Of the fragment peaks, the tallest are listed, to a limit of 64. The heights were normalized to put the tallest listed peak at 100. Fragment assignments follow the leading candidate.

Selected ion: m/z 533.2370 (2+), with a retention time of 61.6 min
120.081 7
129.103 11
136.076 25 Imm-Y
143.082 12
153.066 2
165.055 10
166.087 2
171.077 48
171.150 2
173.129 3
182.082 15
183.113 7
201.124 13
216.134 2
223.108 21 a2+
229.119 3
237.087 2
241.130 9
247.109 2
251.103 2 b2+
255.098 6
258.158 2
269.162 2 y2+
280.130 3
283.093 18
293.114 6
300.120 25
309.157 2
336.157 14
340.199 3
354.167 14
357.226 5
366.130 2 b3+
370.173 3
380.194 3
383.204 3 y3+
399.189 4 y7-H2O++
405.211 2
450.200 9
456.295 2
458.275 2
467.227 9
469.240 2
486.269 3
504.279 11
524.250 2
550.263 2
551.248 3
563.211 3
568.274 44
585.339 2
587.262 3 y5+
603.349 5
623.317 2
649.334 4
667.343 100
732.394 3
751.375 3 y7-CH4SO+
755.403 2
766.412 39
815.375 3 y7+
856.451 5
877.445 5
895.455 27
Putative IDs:
  SYDLGM[+15.9949]NHL, strong
Mods: oxidation on M6 | Theoretical neutral mass: 1064.4597 Da | Error: -0.2 ppm | Bond coverage: 5 of 8 | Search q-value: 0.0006 | Organism: Homo sapiens

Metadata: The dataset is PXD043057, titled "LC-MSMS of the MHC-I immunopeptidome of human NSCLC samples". Material from Homo sapiens was analysed. The sample: material: lung tumor tissue; clinical group: non-small cell lung carcinoma; extract: MHC class I immunoprecipitation (W6/32), eluted peptides. Enzyme: none (no digestion step). Run on orbitrap.